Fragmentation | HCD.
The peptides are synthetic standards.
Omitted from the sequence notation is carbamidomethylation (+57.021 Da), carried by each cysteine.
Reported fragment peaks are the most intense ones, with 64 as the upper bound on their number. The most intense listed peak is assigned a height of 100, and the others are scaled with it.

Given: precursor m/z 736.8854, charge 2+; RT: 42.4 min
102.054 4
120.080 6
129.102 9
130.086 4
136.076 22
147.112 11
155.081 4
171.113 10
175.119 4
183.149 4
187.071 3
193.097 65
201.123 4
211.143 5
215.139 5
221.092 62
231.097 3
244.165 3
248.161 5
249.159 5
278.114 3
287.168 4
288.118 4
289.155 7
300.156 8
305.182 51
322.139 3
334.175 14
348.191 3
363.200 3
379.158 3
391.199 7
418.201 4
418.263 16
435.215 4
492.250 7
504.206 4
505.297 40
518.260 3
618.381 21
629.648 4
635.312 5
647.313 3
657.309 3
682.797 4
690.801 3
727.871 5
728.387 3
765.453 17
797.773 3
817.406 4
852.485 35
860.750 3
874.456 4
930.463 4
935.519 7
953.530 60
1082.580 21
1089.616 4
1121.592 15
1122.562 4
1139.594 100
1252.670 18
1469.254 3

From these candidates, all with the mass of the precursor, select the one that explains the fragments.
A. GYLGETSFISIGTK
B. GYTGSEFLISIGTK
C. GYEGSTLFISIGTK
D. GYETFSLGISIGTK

It is A, GYLGETSFISIGTK.

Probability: 99%
Fragment assignments:
m/z 102.054: imm(E)
m/z 120.080: imm(F)
m/z 129.102: y1-H2O
m/z 130.086: y1-NH3
m/z 136.076: imm(Y)
m/z 147.112: y1
m/z 171.113: internal LG
m/z 187.071: internal GE
m/z 193.097: a2
m/z 201.123: internal IS
m/z 221.092: b2
m/z 231.097: internal ET
m/z 248.161: y2
m/z 287.168: y3-H2O
m/z 288.118: internal GET
m/z 300.156: internal LGE
m/z 305.182: y3
m/z 334.175: b3
m/z 348.191: internal SFI
m/z 363.200: a4
m/z 391.199: b4
m/z 418.263: y4
m/z 505.297: y5
m/z 618.381: y6
m/z 727.871: precursor-H2O^2
m/z 765.453: y7
m/z 852.485: y8
m/z 935.519: y9-H2O
m/z 953.530: y9
m/z 1082.580: y10
m/z 1121.592: y11-H2O
m/z 1122.562: y11-NH3
m/z 1139.594: y11
m/z 1252.670: y12